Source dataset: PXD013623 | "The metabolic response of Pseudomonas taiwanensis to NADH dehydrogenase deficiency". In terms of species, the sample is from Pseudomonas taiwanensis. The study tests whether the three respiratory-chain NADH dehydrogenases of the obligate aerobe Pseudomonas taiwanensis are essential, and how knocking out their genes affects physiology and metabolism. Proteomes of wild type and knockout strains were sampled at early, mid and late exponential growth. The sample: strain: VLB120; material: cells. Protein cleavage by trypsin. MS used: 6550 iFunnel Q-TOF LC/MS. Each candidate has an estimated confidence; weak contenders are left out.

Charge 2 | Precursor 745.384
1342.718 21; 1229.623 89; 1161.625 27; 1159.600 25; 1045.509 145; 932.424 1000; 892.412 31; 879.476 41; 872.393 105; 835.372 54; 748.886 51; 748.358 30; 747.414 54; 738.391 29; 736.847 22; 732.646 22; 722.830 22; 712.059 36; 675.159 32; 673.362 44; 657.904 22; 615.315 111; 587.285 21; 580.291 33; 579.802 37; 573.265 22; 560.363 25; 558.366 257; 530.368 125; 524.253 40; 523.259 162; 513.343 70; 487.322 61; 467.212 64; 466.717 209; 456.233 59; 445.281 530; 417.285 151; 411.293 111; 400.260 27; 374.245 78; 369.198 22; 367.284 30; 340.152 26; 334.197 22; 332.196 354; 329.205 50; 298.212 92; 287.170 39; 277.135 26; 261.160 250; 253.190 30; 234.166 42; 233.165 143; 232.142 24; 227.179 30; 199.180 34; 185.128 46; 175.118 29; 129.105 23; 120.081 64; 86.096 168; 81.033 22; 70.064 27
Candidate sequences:
1) FLALLPYTDSHGR, probability 90%
Mods: none
Monoisotopic mass: 1488.7725 Da
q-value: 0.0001
Source protein: 30S ribosomal protein S18 (rpsR, A0ABR6V3N2)
Order taken from the database: Y7-D9
What each peak is:
175.118 → y1
232.142 → y2
369.198 → y3
456.233 → y4
835.372 → y7
932.424 → y8
466.717 → y8(2+)
1045.509 → y9
523.259 → y9(2+)
579.802 → y10(2+)
1229.623 → y11
615.315 → y11(2+)
1342.718 → y12
261.160 → b2
332.196 → b3
445.281 → b4
558.366 → b5
233.165 → a2
417.285 → a4
530.368 → a5
185.128 → int. LA
298.212 → int. LAL
70.064 → Imm-P
86.096 → Imm-L/I
120.081 → Imm-F